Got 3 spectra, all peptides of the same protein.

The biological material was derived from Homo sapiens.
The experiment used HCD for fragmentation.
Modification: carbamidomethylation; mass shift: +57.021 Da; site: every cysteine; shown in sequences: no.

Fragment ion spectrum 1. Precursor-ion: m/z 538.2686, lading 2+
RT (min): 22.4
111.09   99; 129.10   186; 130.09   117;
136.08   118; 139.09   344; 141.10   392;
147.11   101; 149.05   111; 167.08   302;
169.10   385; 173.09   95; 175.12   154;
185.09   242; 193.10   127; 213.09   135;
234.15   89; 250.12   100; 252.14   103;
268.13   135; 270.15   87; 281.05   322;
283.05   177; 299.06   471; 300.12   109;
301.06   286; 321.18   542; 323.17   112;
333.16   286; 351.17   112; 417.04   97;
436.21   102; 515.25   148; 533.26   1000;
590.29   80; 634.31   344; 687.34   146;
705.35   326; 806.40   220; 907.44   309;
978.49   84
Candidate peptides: {"PATTATPDSSK": "very strong"}
Marked peaks:
y1-H2O	129.10
y1-NH3	130.09
a2	141.10
y1	147.11
b2	169.10
int AT	173.09
int PD-CO	185.09
int PD	213.09
y2	234.15
b3-H2O	252.14
b3	270.15
y3	321.18
y4	436.21
y5-H2O	515.25
y5	533.26
y6	634.31
y7-H2O	687.34
y7	705.35
y8	806.40
y9	907.44
y10	978.49

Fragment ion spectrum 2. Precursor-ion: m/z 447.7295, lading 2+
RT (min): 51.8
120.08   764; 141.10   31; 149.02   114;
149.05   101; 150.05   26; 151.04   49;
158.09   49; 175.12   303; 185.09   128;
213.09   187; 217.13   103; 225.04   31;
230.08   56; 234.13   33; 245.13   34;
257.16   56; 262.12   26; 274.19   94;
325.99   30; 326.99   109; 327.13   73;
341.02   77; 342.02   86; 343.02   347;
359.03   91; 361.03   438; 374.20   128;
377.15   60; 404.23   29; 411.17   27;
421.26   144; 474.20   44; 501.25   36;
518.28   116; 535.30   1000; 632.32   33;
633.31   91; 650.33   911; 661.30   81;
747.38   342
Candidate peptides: {"FPDNFVR": "very strong"}
Marked peaks:
immonium F	120.08
y1-NH3	158.09
y1	175.12
int PD-CO	185.09
int PD	213.09
a2	217.13
int DN	230.08
int NF-CO	234.13
b2	245.13
y2-NH3	257.16
int NF	262.12
y2	274.19
int PDN	327.13
y6^2	374.20
int DNF	377.15
y3-NH3	404.23
y3	421.26
b4	474.20
y4-NH3	518.28
y4	535.30
y5-H2O	632.32
y5-NH3	633.31
y5	650.33
y6	747.38

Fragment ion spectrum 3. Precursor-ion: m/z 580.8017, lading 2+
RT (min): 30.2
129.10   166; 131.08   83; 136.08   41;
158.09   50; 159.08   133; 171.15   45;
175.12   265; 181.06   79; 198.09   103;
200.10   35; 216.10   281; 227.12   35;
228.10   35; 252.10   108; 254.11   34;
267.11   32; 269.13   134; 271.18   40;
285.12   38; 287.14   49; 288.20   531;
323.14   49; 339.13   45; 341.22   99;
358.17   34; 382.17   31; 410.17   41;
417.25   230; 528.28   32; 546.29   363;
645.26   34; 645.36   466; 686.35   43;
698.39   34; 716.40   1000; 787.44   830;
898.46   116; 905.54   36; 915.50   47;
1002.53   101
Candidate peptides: {"ASSQAAVEELR": "very strong"}
Marked peaks:
a2	131.08
y1-NH3	158.09
b2	159.08
y1	175.12
int SQ-H2O	198.09
int QA	200.10
int SQ	216.10
b3-H2O	228.10
int SQA-H2O	269.13
y2-NH3	271.18
int SQA	287.14
y2	288.20
y3	417.25
y4-H2O	528.28
y4	546.29
y5	645.36
y6-H2O	698.39
y6	716.40
y7	787.44
y8-NH3	898.46
y8	915.50
y9	1002.53

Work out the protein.
SH3 domain-containing kinase-binding protein 1 (SH3KBP1, Q96B97).

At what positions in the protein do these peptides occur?
FPDNFVR (48-54), PATTATPDSSK (249-259), ASSQAAVEELR (603-613).

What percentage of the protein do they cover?
Covered: 29 of 665 residues = 4%.